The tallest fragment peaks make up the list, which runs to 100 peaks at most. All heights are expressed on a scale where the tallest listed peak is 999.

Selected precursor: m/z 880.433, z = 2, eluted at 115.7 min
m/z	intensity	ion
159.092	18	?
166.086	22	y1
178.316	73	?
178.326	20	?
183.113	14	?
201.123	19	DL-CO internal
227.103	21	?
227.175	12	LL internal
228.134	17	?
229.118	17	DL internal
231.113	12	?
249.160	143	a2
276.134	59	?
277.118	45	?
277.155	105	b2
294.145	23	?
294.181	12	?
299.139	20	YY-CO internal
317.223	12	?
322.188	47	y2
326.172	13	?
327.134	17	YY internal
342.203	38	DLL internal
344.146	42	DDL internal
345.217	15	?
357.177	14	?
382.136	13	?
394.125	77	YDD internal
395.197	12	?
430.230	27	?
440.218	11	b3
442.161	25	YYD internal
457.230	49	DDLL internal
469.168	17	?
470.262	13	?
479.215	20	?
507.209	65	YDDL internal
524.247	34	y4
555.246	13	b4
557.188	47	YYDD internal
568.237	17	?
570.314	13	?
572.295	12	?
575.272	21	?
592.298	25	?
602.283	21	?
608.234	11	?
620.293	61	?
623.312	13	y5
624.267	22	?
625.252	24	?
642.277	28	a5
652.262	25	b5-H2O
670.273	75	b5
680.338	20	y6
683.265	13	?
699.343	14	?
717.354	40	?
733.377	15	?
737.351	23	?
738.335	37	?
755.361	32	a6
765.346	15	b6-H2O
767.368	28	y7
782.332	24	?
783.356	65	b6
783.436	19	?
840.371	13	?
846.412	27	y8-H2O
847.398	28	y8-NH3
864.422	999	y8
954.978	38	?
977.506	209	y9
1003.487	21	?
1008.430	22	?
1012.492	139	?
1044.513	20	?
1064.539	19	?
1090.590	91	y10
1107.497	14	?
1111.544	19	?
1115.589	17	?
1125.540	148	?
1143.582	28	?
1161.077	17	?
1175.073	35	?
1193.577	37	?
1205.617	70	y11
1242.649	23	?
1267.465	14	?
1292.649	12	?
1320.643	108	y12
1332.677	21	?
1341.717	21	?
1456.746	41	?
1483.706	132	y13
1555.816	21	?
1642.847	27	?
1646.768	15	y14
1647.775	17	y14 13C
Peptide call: IYYDDLLPSGVSDRF (99%)
Molecular formula: C81H118N18O26
Share of listed intensity explained: 63%
Backbone bonds with an ion: 13 of 14
Species: Homo sapiens
Neutral mass: 1758.851 Da

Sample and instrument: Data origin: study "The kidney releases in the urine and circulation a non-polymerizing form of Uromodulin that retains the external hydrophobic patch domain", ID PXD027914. The sample originates from Homo sapiens. Digestion of the proteins employed chymotrypsin. Acquired with HCD fragmentation.